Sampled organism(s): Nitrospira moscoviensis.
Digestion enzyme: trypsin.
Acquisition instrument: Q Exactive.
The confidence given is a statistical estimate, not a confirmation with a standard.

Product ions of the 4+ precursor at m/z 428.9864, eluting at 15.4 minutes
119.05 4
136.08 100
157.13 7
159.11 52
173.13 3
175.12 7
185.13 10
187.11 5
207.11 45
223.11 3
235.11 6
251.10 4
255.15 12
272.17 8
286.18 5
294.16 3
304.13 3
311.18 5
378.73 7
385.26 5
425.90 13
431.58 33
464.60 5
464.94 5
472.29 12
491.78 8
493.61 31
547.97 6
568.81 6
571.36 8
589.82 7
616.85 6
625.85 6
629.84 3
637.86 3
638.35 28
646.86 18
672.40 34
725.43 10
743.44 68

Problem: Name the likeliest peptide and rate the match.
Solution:
1) AYSVPGRPENTRLPR	0.99

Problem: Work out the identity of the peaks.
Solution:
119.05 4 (?)
136.08 100 (imm. Y)
157.13 7 (?)
159.11 52 (internal SV-CO)
173.13 3 (?)
175.12 7 (y1)
185.13 10 (?)
187.11 5 (internal SV)
207.11 45 (a2)
223.11 3 (internal YS-CO)
235.11 6 (b2)
251.10 4 (internal YS)
255.15 12 (y2-NH3)
272.17 8 (y2)
286.18 5 (?)
294.16 3 (?)
304.13 3 (b3-H2O)
311.18 5 (internal PGR)
378.73 7 (y6^2)
385.26 5 (y3)
425.90 13 (?)
431.58 33 (y11^3)
464.60 5 (y12^3)
464.94 5 (y12^3 M+1)
472.29 12 (?)
491.78 8 (y8^2)
493.61 31 (y13^3)
547.97 6 (y14^3)
568.81 6 (?)
571.36 8 (?)
589.82 7 (y10-NH3^2)
616.85 6 (?)
625.85 6 (?)
629.84 3 (?)
637.86 3 (y11-H2O^2)
638.35 28 (y11-NH3^2)
646.86 18 (y11^2)
672.40 34 (?)
725.43 10 (?)
743.44 68 (?)

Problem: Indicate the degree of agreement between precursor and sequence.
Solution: By calculation the m/z is 428.9852, which means an error of +2.7 ppm.

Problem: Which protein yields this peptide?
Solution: Putative Vitamin B12 transporter BtuB (NITMOv2_1830, A0A0K2GBC1), residues 565 to 579.

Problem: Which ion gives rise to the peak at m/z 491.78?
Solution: The ion observed at m/z 491.78 is y8^2. It represents the last 8 residues (PENTRLPR), charge 2+.

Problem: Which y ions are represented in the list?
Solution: y1, y2, y3, y6, y8, y11, y12, y13 and y14.